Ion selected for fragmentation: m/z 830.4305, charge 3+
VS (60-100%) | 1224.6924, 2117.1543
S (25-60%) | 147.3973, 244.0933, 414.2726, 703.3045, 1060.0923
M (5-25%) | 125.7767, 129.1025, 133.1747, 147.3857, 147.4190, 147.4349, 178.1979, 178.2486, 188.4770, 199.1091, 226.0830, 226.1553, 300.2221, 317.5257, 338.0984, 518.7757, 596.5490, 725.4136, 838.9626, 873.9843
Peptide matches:
#1 ENEPTATAPEPKPEVVEEKPAVK, probability 0.90
Error: -0.0 ppm | Explained intensity: 56% | Bond coverage: 6 of 22 | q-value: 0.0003 | Measured neutral mass: 2488.270 Da | Order not shown by the fragments: E1-N2, P4-T7, A8-E10, P11-K12, P13-K19, P20-K23
Fragment annotation: 414.27 y4, 1224.69 y11, 725.41 y13 2+, 873.98 y16 2+, 2117.15 y20, 244.09 b2, 129.10 y1-H2O, 226.08 b2-H2O, 199.11 int(PT), 226.16 int(PK)

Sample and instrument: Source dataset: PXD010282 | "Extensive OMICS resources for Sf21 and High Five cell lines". Organisms in this study: Spodoptera frugiperda and Trichoplusia ni. Sample details: strain: High Five; material: cells; extract: tryptic peptides, high pH reversed-phase prefractionated; method: MaxQuant Andromeda peak list, HCD FTMS. Digest: trypsin. These are deconvoluted peaks, so an ion of higher charge, the precursor included, can appear at its 1+ m/z.